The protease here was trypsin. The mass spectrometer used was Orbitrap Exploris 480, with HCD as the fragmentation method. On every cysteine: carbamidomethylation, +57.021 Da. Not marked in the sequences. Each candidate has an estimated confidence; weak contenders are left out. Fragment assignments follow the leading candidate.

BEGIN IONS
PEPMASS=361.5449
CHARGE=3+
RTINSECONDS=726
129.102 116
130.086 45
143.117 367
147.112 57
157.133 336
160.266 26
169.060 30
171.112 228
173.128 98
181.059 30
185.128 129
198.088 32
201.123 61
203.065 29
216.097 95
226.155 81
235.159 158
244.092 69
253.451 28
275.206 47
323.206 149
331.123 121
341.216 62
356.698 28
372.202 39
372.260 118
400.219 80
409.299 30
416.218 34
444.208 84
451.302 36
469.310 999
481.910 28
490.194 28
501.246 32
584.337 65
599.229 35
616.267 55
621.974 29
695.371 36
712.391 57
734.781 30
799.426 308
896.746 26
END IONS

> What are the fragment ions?
147.112 is y1 +K; 275.206 is y2 +K; 372.260 is y3 +P; 469.310 is y4 +P; 235.159 is y4^2+; 584.337 is y5 +D; 712.391 is y6 +Q; 356.698 is y6^2+; 799.426 is y7 +S; 400.219 is y7^2+; 171.112 is b2 +VA; 129.102 is y1-H2O; 130.086 is y1-NH3; 451.302 is y4-H2O; 695.371 is y6-NH3; 143.117 is a2; 157.133 is internal-AL-CO; 173.128 is internal-LS-CO; 185.128 is internal-AL; 198.088 is internal-SQ-H2O; 201.123 is internal-LS; 216.097 is internal-SQ; 226.155 is internal-PK; 244.092 is internal-QD; 323.206 is internal-PPK; 331.123 is internal-SQD; 444.208 is internal-LSQD

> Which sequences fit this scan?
{"VALSQDPPKK": "secure, 99%"}